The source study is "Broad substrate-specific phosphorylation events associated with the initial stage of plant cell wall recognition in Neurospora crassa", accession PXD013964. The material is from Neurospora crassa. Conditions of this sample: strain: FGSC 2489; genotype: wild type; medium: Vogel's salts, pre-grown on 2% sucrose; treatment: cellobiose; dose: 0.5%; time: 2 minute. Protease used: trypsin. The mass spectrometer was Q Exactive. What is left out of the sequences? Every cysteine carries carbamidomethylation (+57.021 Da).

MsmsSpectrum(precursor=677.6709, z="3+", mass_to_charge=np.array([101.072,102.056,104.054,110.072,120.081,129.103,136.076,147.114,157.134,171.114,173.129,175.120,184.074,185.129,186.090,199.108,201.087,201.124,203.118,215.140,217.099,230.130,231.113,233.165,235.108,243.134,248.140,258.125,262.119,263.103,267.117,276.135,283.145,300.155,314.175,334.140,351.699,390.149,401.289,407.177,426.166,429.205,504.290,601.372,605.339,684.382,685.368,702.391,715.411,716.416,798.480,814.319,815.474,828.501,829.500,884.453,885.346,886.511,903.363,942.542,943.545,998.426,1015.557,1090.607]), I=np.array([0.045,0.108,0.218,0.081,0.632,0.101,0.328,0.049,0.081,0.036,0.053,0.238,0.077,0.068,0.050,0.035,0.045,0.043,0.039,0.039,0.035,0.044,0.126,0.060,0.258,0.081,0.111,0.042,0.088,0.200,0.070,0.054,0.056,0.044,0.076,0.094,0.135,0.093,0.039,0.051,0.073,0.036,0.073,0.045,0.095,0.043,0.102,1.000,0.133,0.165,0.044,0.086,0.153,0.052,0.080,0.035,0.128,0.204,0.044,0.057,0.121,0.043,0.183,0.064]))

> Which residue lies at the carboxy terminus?
Arginine (R)

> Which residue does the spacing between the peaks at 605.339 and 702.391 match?
Difference 97.052, in line with proline (P) (residue mass 97.053).

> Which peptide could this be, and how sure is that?
1. QFMYFDALEALPTNSKR | 0.99

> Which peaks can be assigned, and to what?
  101.07 a1
  102.06 imm(E)
  104.05 imm(M)
  120.08 imm(F)
  136.08 imm(Y)
  157.13 int AL-CO
  171.11 int PT-CO
  175.12 y1
  185.13 int AL
  199.11 int PT
  201.09 int EA
  215.14 int LE-CO
  235.11 int FD-CO
  243.13 int LE
  248.14 a2
  258.13 b2-H2O
  263.10 int FD
  276.14 b2
  300.16 int DAL
  334.14 int FDA
  351.70 y6^2+
  390.15 b3-NH3
  407.18 b3
  426.17 int YFD
  504.29 y4
  605.34 y5
  684.38 y6-H2O
  685.37 y6-NH3
  702.39 y6
  814.32 b6-H2O
  815.47 y7
  886.51 y8
  903.36 b7
  1015.56 y9

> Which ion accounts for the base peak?
The m/z 702.391 peak is y6, meaning the last 6 residues (PTNSKR), charge 1+.